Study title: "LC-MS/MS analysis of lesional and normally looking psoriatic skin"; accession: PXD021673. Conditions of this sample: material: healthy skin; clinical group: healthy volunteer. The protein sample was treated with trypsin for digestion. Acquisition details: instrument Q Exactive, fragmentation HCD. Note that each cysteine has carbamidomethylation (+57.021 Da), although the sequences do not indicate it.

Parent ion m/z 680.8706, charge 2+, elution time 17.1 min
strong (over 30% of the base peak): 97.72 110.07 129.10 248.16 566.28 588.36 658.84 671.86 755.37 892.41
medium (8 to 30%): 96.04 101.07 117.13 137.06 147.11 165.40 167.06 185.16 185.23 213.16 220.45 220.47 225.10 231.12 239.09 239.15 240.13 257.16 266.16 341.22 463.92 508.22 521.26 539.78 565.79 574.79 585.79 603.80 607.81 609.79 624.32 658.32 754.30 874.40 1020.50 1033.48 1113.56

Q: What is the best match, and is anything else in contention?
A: IVQKHPHTGDTK
Reliability: confident
Other contenders: none in contention

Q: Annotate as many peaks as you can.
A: 101.07 is imm Q | 110.07 is imm H | 129.10 is y1-H2O+ | 147.11 is y1+ | 185.16 is a2+ | 213.16 is b2+ | 248.16 is y2+ | 257.16 is internal QK | 266.16 is internal KH | 341.22 is b3+ | 508.22 is internal PHTGD | 521.26 is y5+ | 565.79 is y10-H2O++ | 566.28 is y10-NH3++ | 574.79 is y10++ | 588.36 is b5-H2O+ | 607.81 is b11++ | 624.32 is y11++ | 658.32 is y6+ | 671.86 is p-H2O++ | 755.37 is y7+ | 892.41 is y8+ | 1113.56 is b10+

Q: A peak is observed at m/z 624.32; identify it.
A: You are looking at y11++ at m/z 624.32, which corresponds to the last 11 residues (VQKHPHTGDTK), charge 2+.

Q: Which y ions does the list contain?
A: y1, y2, y5, y6, y7, y8, y10 and y11.

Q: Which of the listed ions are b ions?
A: b2, b3, b10 and b11.

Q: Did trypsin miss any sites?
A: missed=1; after K4.